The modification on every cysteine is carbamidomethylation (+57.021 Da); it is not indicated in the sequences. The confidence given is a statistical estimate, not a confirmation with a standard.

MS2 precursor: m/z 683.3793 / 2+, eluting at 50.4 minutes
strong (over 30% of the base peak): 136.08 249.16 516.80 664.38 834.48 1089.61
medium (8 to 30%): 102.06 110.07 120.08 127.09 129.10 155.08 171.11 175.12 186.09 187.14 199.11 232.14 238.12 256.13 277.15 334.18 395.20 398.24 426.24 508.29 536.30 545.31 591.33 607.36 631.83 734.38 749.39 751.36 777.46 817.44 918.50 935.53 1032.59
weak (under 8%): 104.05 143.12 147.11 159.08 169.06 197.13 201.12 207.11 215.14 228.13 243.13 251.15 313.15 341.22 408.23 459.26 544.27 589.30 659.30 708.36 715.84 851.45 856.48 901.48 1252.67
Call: LYGPTGIGVLYGR [99%]
Modified residues: none
Theoretical neutral mass: 1364.7452 Da
Precursor error: -0.9 ppm
Backbone bonds with an ion: 12 of 12
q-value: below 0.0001
Stretches of unproven order: none
Identified fragments:
175.12 → y1
232.14 → y2
395.20 → y3
508.29 → y4
607.36 → y5
664.38 → y6
777.46 → y7
834.48 → y8
935.53 → y9
1032.59 → y10
516.80 → y10²⁺
1089.61 → y11
545.31 → y11²⁺
1252.67 → y12
277.15 → b2
334.18 → b3
589.30 → b6
459.26 → y9-H2O²⁺
536.30 → y11-H2O²⁺
249.16 → a2
127.09 → internal-GP-CO
143.12 → internal-GI-CO
155.08 → internal-GP
159.08 → internal-TG
171.11 → internal-GI
199.11 → internal-PT
228.13 → internal-GIG
238.12 → internal-GPT-H2O
256.13 → internal-GPT
313.15 → internal-GPTG
426.24 → internal-PTGIG
136.08 → Y immonium

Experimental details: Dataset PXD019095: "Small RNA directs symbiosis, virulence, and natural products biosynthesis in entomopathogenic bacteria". Source organism: Photorhabdus laumondii. The protease here was trypsin. Which instrument? Q Exactive.